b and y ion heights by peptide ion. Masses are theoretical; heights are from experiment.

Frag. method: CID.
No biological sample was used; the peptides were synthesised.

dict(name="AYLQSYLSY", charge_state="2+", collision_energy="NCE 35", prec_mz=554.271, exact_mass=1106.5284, mzs=[182.081,235.108,269.113,348.192,382.197,476.250,545.261,563.282,726.346,760.351,839.430,926.462], intensities=[1819,10000,1000,108,574,970,9262,307,1073,39,723,3125], assignment=["y(1)","b(2)","y(2)","b(3)","y(3)","b(4)","y(4)","b(5)","b(6)","y(6)","b(7)","b(8)"])

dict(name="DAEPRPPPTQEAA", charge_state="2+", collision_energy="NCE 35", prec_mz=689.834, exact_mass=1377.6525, mzs=[187.071,290.135,316.114,382.190,413.167,418.193,430.717,519.241,532.280,545.270,569.268,596.801,609.791,616.294,632.320,645.310,666.321,713.346,763.373,810.399,860.426,961.474,966.500,1063.553,1089.532,1192.596,1218.575,1263.633,1289.612], intensities=[1,75,210,14,14,98,16,14,2922,244,3118,1037,1896,107,156,10000,117,68,74,3008,31,377,33,756,446,42,238,1,2], assignment=["b(2)","y(3)","b(3)","b(7)(2+)","b(4)","y(4)","b(8)(2+)","y(5)","y(10)(2+)","b(10)(2+)","b(5)","y(11)(2+)","b(11)(2+)","y(6)","y(12)(2+)","b(12)(2+)","b(6)","y(7)","b(7)","y(8)","b(8)","b(9)","y(9)","y(10)","b(10)","y(11)","b(11)","y(12)","b(12)"])

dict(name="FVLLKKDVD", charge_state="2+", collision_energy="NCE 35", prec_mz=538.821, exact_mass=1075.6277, mzs=[233.113,238.621,247.144,301.207,302.669,348.140,359.211,360.228,365.255,415.753,422.768,465.287,476.235,601.407,604.330,717.414,729.502,830.498,844.529,929.567,943.598], intensities=[594,2,5171,8,60,57,271,2610,164,257,622,2590,2002,145,5098,5264,443,10000,1490,234,189], assignment=["y(2)","y(4)(2+)","b(2)","b(5)(2+)","y(5)(2+)","y(3)","y(6)(2+)","b(3)","b(6)(2+)","y(7)(2+)","b(7)(2+)","y(8)(2+)","y(4)","b(5)","y(5)","y(6)","b(6)","y(7)","b(7)","y(8)","b(8)"])

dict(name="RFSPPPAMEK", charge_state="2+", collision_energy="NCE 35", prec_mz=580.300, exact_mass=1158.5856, mzs=[276.155,288.147,293.161,304.177,341.687,377.206,385.199,391.209,407.196,442.726,478.233,488.262,502.250,507.247,575.286,585.314,672.339,682.367,753.404,769.391,856.423,884.445,1003.492,1013.487], intensities=[1935,154,1082,781,856,1567,267,2842,2795,1648,536,684,106,885,480,262,1061,416,8623,2915,2482,10000,894,8496], assignment=["y(2)","y(5)(2+)","b(5)(2+)","b(2)","b(6)(2+)","b(7)(2+)","y(7)(2+)","b(3)","y(3)","b(8)(2+)","y(4)","b(4)","y(9)(2+)","b(9)(2+)","y(5)","b(5)","y(6)","b(6)","b(7)","y(7)","y(8)","b(8)","y(9)","b(9)"])

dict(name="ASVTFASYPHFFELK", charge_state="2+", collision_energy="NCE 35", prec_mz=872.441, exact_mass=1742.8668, mzs=[258.145,260.197,359.193,389.239,459.248,506.261,531.256,536.308,577.298,584.295,664.330,678.325,683.376,693.348,742.846,743.872,793.406,799.388,820.435,827.393,917.488,924.446,1061.505,1080.551,1167.583,1208.573,1238.620,1355.642,1385.689,1484.684,1486.737,1585.805,1597.769], intensities=[118,373,367,504,277,376,300,1348,578,302,358,104,896,1008,373,2379,1614,1575,1599,1279,10000,339,1029,3289,4861,1323,4595,717,1494,1171,596,79,1311], assignment=["b(3)","y(2)","b(4)","y(3)","y(7)(2+)","b(5)","b(10)(2+)","y(4)","b(6)","y(9)(2+)","b(7)","b(12)(2+)","y(5)","y(11)(2+)","b(13)(2+)","y(12)(2+)","y(13)(2+)","b(14)(2+)","y(6)","b(8)","y(7)","b(9)","b(10)","y(8)","y(9)","b(11)","y(10)","b(12)","y(11)","b(13)","y(12)","y(13)","b(14)"])

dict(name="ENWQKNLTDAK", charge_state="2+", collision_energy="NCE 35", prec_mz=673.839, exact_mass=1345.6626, mzs=[218.150,244.093,274.158,331.179,333.177,343.666,395.227,400.688,430.172,434.225,457.230,459.256,507.754,547.309,552.296,558.231,565.267,600.786,609.317,661.352,686.326,789.446,800.369,913.453,917.505,1014.500,1103.584,1129.527,1200.564,1217.627], intensities=[5327,518,181,18,1242,41,1266,51,936,2517,195,164,54,2255,6494,681,180,779,7964,6138,263,6240,299,968,3547,872,1803,10000,1497,103], assignment=["y(2)","b(2)","y(5)(2+)","y(6)(2+)","y(3)","b(5)(2+)","y(7)(2+)","b(6)(2+)","b(3)","y(4)","b(7)(2+)","y(8)(2+)","b(8)(2+)","y(5)","y(9)(2+)","b(4)","b(9)(2+)","b(10)(2+)","y(10)(2+)","y(6)","b(5)","y(7)","b(6)","b(7)","y(8)","b(8)","y(9)","b(9)","b(10)","y(10)"])

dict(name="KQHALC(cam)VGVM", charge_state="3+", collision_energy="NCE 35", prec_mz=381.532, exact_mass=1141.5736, mzs=[129.084,150.058,233.132,249.127,257.161,289.674,306.148,394.220,405.217,419.224,443.717,447.734,465.257,507.747,565.247,578.341,678.331,738.372,837.440,894.461], intensities=[100,10000,18,690,18,45,164,37,62,958,15,5308,48,62,25,37,1,17,10,51], assignment=["b(2)(2+)","y(1)","b(4)(2+)","y(2)","b(2)","b(5)(2+)","y(3)","b(3)","y(4)","b(7)(2+)","y(8)(2+)","b(8)(2+)","b(4)","y(9)(2+)","y(5)","b(5)","y(6)","b(6)","b(7)","b(8)"])

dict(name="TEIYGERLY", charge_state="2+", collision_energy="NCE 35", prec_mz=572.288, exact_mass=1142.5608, mzs=[182.081,231.098,295.165,344.182,400.701,425.209,451.266,457.243,481.751,507.245,521.764,564.266,580.309,637.330,693.309,800.394,849.410,913.478,962.494,1042.520], intensities=[610,5347,713,3542,30,495,1203,1475,1926,2098,139,277,807,6772,537,10000,1794,7866,3186,9], assignment=["y(1)","b(2)","y(2)","b(3)","y(6)(2+)","b(7)(2+)","y(3)","y(7)(2+)","b(8)(2+)","b(4)","y(8)(2+)","b(5)","y(4)","y(5)","b(6)","y(6)","b(7)","y(7)","b(8)","y(8)"])

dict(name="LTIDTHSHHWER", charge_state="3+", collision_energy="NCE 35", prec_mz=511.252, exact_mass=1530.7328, mzs=[175.119,215.139,304.162,314.154,328.223,341.182,382.683,384.698,426.199,443.250,453.227,490.241,494.728,521.757,544.298,545.252,602.766,614.797,627.300,659.308,679.318,681.357,709.832,764.359,768.389,851.391,905.448,988.450,1042.506,1089.497], intensities=[152,924,39,518,36,54,193,16,640,219,201,478,418,229,28,1416,3293,43,222,10000,335,131,4236,223,19,133,158,23,12,6], assignment=["y(1)","b(2)","y(2)","y(4)(2+)","b(3)","b(6)(2+)","y(5)(2+)","b(7)(2+)","y(6)(2+)","b(4)","b(8)(2+)","y(3)","y(7)(2+)","b(9)(2+)","b(5)","y(8)(2+)","y(9)(2+)","b(10)(2+)","y(4)","y(10)(2+)","b(11)(2+)","b(6)","y(11)(2+)","y(5)","b(7)","y(6)","b(8)","y(7)","b(9)","y(8)"])

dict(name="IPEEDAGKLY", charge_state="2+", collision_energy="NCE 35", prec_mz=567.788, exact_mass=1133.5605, mzs=[182.081,211.144,276.163,295.165,333.676,340.187,420.709,423.260,462.719,469.229,477.251,480.282,511.245,551.319,584.256,655.293,666.346,712.315,795.388,840.410,924.431,953.494,1021.484], intensities=[337,243,2,989,8,189,1202,127,52,753,1669,450,10000,897,728,224,497,317,715,2615,996,568,802], assignment=["y(1)","b(2)","y(5)(2+)","y(2)","y(6)(2+)","b(3)","b(8)(2+)","y(3)","y(8)(2+)","b(4)","b(9)(2+)","y(4)","y(9)(2+)","y(5)","b(5)","b(6)","y(6)","b(7)","y(7)","b(8)","y(8)","b(9)","y(9)"])

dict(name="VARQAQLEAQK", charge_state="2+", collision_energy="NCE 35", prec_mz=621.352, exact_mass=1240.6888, mzs=[275.171,327.214,346.208,358.701,384.230,394.219,448.751,455.272,458.248,475.251,484.270,526.310,536.299,548.299,571.817,588.335,654.368,716.394,767.452,787.431,896.495,915.489,967.532,1095.591,1142.628], intensities=[853,974,3647,30,500,320,1021,518,295,2866,1481,1260,611,462,419,2277,3484,588,3755,612,10000,893,6260,5488,9], assignment=["y(2)","b(3)","y(3)","y(6)(2+)","b(7)(2+)","y(7)(2+)","b(8)(2+)","b(4)","y(8)(2+)","y(4)","b(9)(2+)","b(5)","y(9)(2+)","b(10)(2+)","y(10)(2+)","y(5)","b(6)","y(6)","b(7)","y(7)","b(8)","y(8)","b(9)","b(10)","y(10)"])